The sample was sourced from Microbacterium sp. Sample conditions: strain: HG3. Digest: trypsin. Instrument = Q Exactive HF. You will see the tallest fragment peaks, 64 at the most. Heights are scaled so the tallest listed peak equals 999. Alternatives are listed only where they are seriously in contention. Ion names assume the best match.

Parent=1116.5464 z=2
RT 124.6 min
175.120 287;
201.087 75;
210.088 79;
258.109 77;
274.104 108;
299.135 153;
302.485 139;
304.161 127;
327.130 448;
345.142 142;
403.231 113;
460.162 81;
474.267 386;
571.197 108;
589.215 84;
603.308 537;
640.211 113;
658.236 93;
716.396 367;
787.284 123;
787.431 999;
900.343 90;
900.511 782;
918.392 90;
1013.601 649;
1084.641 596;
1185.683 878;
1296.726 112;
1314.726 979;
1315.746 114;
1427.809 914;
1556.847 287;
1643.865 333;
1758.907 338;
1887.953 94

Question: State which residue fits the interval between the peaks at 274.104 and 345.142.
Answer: Between the peaks lies a gap of 71.038, matching alanine (A), for which the residue mass is 71.037.

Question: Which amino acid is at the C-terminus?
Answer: Arginine (R).

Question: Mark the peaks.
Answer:
mz,ion
175.120,y1
304.161,y2
403.231,y3
474.267,y4
603.308,y5
716.396,y6
787.431,y7
900.511,y8
1013.601,y9
1084.641,y10
1185.683,y11
1314.726,y12
1427.809,y13
1556.847,y14
1643.865,y15
1758.907,y16
1887.953,y17
274.104,b3
345.142,b4
589.215,b6
1296.726,y12-H2O
327.130,b4-H2O
571.197,b6-H2O
658.236,b7-H2O
787.284,b8-H2O
201.087,int(AE)
258.109,int(GAE)

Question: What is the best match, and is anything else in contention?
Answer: ESGAEDSELETALLAIEAVER
Match probability: 99%

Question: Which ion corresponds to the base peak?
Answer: It is y7 at m/z 787.431: the last 7 residues (AIEAVER), charge 1+.